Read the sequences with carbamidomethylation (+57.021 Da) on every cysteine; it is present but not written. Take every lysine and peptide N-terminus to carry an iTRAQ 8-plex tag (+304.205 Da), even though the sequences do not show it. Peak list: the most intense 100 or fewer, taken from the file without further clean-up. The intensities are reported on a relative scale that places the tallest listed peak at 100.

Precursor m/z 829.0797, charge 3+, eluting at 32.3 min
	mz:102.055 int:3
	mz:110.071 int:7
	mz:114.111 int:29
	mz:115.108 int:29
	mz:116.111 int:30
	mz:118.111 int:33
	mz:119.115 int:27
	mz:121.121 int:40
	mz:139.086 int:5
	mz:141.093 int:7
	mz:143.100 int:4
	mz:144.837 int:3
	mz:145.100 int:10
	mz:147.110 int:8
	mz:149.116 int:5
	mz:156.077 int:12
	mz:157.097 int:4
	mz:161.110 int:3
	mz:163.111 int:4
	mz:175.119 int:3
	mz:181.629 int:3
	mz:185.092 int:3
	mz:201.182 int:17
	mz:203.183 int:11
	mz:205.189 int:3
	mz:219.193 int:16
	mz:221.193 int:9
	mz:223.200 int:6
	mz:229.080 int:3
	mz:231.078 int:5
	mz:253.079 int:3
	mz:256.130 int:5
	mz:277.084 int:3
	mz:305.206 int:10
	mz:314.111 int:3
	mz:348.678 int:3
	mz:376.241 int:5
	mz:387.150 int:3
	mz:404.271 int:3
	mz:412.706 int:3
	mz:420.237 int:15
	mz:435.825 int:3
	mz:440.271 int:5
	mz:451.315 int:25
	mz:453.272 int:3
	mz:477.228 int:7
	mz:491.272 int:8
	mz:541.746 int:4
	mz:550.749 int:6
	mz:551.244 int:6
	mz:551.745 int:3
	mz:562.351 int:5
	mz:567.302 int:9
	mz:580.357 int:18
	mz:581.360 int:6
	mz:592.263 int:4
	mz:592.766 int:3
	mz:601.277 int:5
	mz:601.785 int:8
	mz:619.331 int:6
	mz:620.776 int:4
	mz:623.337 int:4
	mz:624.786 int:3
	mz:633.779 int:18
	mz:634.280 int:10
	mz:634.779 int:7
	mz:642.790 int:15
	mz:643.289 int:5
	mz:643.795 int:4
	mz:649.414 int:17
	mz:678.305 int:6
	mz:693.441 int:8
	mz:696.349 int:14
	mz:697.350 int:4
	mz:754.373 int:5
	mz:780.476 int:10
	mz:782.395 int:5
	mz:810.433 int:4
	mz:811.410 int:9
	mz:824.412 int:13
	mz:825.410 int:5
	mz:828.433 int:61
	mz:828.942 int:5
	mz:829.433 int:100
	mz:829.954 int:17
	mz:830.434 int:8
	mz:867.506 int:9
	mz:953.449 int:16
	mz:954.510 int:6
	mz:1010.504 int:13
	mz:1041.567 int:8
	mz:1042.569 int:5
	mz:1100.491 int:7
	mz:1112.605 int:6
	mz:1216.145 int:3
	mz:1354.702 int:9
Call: DFEQEM(+15.99)TTAASSSSLEK
Assignment confidence: secure
Molecular formula: C90[13C]14H169N25[15N]2O40S
Theoretical neutral mass: 2484.2151 Da
Share of listed intensity explained: 39%
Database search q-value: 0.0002
Neutral mass: 2484.217 Da
Order not fixed by the main ion series: T7-A9
Fragment matches:
451.315,y1 +K
580.357,y2 +E
693.441,y3 +L
780.476,y4 +S
867.506,y5 +S
1041.567,y7 +SS
1112.605,y8 +A
420.237,b1 +D
567.302,b2 +F
696.349,b3 +E
824.412,b4 +Q
953.449,b5 +E
1100.491,b6 +M(+15.99)
562.351,y2-H2O
387.150,int EQE
102.055,E immonium
114.111,reporter ion
115.108,reporter ion
116.111,reporter ion
118.111,reporter ion
119.115,reporter ion
121.121,reporter ion
581.360,y2 iso1
697.350,b3 iso1
825.410,b4 iso1
1042.569,y7 iso1

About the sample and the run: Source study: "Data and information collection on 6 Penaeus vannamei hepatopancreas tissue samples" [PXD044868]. Organism(s): Penaeus vannamei. Sample details: material: hepatopancreas; treatment: white spot syndrome virus infection; time: 12 h post infection. The peptides come from proteins digested with trypsin. Data were collected on Q Exactive HF.